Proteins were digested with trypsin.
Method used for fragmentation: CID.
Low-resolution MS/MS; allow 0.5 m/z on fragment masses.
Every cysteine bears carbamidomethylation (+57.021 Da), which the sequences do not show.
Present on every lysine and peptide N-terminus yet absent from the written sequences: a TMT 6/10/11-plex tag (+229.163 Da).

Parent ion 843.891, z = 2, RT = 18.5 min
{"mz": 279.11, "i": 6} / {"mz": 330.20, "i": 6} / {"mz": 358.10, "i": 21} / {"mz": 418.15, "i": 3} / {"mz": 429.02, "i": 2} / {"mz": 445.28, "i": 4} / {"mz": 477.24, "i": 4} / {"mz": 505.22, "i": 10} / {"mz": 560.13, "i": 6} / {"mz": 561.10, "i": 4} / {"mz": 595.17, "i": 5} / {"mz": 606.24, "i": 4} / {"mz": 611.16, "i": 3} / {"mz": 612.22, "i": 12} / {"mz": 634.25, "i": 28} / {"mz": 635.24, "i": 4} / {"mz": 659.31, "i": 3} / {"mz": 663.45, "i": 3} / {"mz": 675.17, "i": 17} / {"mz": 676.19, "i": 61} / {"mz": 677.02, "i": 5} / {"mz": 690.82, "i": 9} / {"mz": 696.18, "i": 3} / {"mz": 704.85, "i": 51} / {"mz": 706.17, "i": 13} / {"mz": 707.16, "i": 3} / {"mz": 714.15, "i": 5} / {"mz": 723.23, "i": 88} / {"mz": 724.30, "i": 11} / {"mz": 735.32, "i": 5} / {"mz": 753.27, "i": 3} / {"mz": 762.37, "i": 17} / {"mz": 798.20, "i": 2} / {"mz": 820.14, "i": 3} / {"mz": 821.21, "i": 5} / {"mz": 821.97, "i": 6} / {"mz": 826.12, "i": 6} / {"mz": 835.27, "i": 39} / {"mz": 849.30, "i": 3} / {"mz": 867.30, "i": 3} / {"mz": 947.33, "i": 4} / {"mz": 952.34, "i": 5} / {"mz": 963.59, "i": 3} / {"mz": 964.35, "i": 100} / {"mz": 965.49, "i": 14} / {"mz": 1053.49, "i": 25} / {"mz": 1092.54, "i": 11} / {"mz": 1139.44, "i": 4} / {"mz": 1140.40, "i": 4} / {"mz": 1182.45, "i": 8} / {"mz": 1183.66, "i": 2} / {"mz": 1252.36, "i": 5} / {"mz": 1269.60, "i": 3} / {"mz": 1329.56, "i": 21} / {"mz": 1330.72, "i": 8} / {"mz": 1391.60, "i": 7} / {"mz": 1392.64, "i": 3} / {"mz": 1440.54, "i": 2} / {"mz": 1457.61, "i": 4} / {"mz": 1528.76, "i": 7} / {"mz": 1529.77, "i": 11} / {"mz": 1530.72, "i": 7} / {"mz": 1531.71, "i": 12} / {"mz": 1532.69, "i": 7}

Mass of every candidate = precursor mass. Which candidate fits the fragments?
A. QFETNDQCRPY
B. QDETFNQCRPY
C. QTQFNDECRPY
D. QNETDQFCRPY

Answer A: QFETNDQCRPY.

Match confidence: confident
Peak annotations: 964.35 (b6), 723.23 (y5), 704.85 (b9^2), 634.25 (b3), 1053.49 (y8), 358.10 (b1), 1329.56 (y10), 965.49 (b6+i), 706.17 (y5-NH3), 724.30 (y5+i), 1092.54 (b7), 505.22 (b2), 1330.72 (y10+i), 1182.45 (y9), 1391.60 (b9-NH3), 330.20 (a1), 279.11 (y2), 735.32 (b4), 595.17 (y4), 1252.36 (b8), 952.34 (y7), 821.21 (y6-NH3), 947.33 (b6-NH3), 477.24 (a2), 635.24 (b3+i), 606.24 (a3), 849.30 (b5), 707.16 (y5-NH3+i), 418.15 (y3-NH3), 1392.64 (b9-NH3+i)